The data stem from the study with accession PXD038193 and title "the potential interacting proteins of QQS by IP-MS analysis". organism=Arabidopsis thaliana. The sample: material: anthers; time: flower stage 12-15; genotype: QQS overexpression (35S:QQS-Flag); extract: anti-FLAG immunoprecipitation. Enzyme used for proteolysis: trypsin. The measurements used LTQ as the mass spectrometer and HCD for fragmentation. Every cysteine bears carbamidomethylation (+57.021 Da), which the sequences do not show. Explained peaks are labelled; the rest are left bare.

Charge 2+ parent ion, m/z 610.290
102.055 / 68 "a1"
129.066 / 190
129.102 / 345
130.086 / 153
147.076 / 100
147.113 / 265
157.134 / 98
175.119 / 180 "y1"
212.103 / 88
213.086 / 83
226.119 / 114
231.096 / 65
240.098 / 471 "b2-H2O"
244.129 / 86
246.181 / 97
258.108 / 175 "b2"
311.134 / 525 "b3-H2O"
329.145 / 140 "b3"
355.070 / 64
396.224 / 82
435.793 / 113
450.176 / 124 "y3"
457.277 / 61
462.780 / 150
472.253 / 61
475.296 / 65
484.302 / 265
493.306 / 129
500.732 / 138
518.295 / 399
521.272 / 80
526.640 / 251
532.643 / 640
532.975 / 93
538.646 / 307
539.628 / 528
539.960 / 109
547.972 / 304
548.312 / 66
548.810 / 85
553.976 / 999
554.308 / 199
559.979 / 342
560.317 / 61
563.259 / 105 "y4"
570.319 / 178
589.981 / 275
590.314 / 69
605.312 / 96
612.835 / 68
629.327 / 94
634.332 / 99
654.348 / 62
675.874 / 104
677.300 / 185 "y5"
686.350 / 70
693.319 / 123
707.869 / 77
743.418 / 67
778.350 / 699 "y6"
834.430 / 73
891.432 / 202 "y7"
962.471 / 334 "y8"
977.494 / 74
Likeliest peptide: EQAITNLCDR (confidence 99%)
PTMs: only the fixed ones
Chemical formula: C48H82N16O19S
Bond coverage: 7 of 9
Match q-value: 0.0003
Precursor neutral mass: 1218.565 Da
Residues the ladder does not order: E1-Q2, C8-D9